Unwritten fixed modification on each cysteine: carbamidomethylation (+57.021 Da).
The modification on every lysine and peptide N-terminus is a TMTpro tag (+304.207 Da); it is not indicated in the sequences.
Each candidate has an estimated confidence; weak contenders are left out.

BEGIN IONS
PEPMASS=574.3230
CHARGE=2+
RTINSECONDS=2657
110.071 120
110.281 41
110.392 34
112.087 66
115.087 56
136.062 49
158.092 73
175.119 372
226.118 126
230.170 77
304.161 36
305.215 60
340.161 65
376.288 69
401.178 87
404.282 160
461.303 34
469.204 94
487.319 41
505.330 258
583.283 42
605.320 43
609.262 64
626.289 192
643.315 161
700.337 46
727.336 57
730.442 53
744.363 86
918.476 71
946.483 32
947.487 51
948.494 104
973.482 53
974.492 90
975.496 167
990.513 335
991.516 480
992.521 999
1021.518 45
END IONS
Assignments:
ion	m/z
y1	175.12
y2	304.16
y5	643.32
y6	744.36
b1	404.28
b2	505.33
b4	730.44
y1-NH3	158.09
y3-NH3	401.18
y5-NH3	626.29
y6-NH3	727.34
b2-H2O	487.32
a1	376.29
internal-PQN	340.16
internal-PQNE	469.20
imm(R-NH3)	112.09
cleaved tag	305.22
Possible sequences:
* VTPQNER (prob. 99%)
Modified residues: only the fixed ones | Formula: C42[13C]7H83N13[15N]2O16 | Share of listed intensity explained: 38% | Bond coverage: 5 of 6 | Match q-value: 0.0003 | Protein match: Kinesin-like protein KIF13A (KIF13A, Q9H1H9) | Residues: 1243-1249 | Organism: Homo sapiens

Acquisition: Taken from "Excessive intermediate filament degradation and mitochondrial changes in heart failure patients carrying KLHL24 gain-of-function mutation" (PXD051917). Species sampled: Homo sapiens. The protein sample was treated with trypsin for digestion. The instrument in this experiment was Orbitrap Exploris 480; ions were fragmented by HCD.